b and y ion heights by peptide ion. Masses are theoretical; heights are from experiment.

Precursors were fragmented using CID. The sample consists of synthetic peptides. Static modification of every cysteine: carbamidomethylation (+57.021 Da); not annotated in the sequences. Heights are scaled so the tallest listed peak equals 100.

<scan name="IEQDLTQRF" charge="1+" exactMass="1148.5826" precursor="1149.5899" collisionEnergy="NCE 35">
<m_z>450.246 486.219 551.294 599.304 664.378 700.351 779.405 828.410 907.463 984.511</m_z>
<h>5.0 2.5 8.6 4.0 100.0 3.9 7.4 0.8 56.2 31.2</h>
<assignment>"y3" "b4" "y4" "b5" "y5" "b6" "y6" "b7" "y7" "b8"</assignment>
</scan>

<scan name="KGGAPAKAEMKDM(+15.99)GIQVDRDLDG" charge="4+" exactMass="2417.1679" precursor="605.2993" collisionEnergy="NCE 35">
<m_z>186.124 191.066 204.127 206.121 227.806 243.145 270.820 288.143 304.150 305.687 314.182 314.501 341.206 357.199 395.190 395.541 405.727 411.235 419.177 444.553 459.220 463.560 471.247 482.272 515.762 535.295 544.273 575.278 579.931 592.808 610.367 615.306 617.790 646.308 666.326 667.340 669.987 675.304 681.404 690.305 694.837 702.338 705.682 726.017 739.351 743.377 751.379 781.719 789.374 804.871 810.447 815.408 869.393 904.911 917.432 922.456 941.487 968.959 1000.506 1004.477 1030.516 1053.004 1069.582 1087.538 1088.522 1114.562 1145.544 1184.609 1234.573 1331.645 1349.600 1477.695 1843.904</m_z>
<h>1.1 3.5 0.7 0.3 0.7 0.9 0.4 0.6 0.8 1.5 3.9 3.9 3.4 2.0 4.0 4.0 5.9 1.7 0.6 1.1 8.8 2.8 12.9 16.2 3.1 11.3 35.7 15.7 4.5 10.1 10.2 9.9 1.3 5.3 6.6 6.5 2.4 3.0 2.5 36.2 7.2 8.6 14.9 2.5 28.1 100.0 41.9 25.1 55.2 15.0 3.6 11.3 14.2 29.6 61.9 1.0 1.7 1.3 0.5 0.9 1.2 1.2 0.5 1.3 0.6 0.2 0.1 0.2 0.8 0.1 0.4 0.1 0.1</h>
<assignment>"b2" "y2" "b7^3" "b5^2" "b8^3" "b3" "b9^3" "y5^2" "y3" "b7^2" "b4" "b10^3" "b8^2" "b11^3" "y7^2" "b12^3" "b9^2" "b5" "y4" "b13^3" "y8^2" "b14^3" "b10^2" "b6" "y9^2" "b11^2" "y10^2" "y5" "y15^3" "b12^2" "b7" "b18^3" "y11^2" "y17^3" "b13^2" "b19^3" "y18^3" "y12^2" "b8" "y6" "b14^2" "y19^3" "b20^3" "y20^3" "y13^2" "b21^3" "b15^2" "b22^3" "y7" "y14^2" "b9" "b16^2" "y15^2" "y16^2" "y8" "b18^2" "b10" "y17^2" "b19^2" "y18^2" "y9" "y19^2" "b11" "y10" "y20^2" "b21^2" "y22^2" "b12" "y11" "b13" "y12" "y13" "b18"</assignment>
</scan>

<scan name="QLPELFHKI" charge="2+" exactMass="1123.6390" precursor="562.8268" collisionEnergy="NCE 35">
<m_z>242.150 260.197 272.666 329.208 339.203 397.256 433.232 442.255 468.245 497.279 498.797 544.324 581.329 657.408 728.398 786.451 865.457 883.504 993.552 996.588</m_z>
<h>23.8 21.6 0.6 2.0 1.4 15.8 9.2 34.3 2.1 96.9 10.8 100.0 6.0 5.0 4.7 2.4 14.5 93.2 9.7 1.1</h>
<assignment>"b2" "y2" "y4^2" "y5^2" "b3" "y3" "b7^2" "y7^2" "b4" "b8^2" "y8^2" "y4" "b5" "y5" "b6" "y6" "b7" "y7" "b8" "y8"</assignment>
</scan>

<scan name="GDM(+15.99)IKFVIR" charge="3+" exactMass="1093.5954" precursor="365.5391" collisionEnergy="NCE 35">
<m_z>173.056 175.119 194.139 267.674 281.139 288.203 320.091 331.721 354.673 387.271 388.263 404.207 433.175 460.749 461.781 519.294 534.340 561.270 662.435 708.339 807.407 920.491</m_z>
<h>13.5 3.7 7.2 42.7 27.2 78.5 24.6 24.8 14.9 51.2 43.3 16.0 20.2 0.9 100.0 22.0 54.7 9.0 1.2 8.5 0.8 0.1</h>
<assignment>"b2" "y1" "y3^2" "y4^2" "b5^2" "y2" "b3" "y5^2" "b6^2" "y3" "y6^2" "b7^2" "b4" "b8^2" "y7^2" "y8^2" "y4" "b5" "y5" "b6" "b7" "b8"</assignment>
</scan>

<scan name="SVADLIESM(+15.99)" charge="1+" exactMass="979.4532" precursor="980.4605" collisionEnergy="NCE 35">
<m_z>373.172 382.128 486.256 495.212 599.340 608.296 723.323 728.383 794.360 815.415 893.428</m_z>
<h>6.7 11.0 34.2 36.6 83.8 14.2 18.1 96.7 44.8 100.0 0.3</h>
<assignment>"b4" "y3" "b5" "y4" "b6" "y5" "y6" "b7" "y7" "b8" "y8"</assignment>
</scan>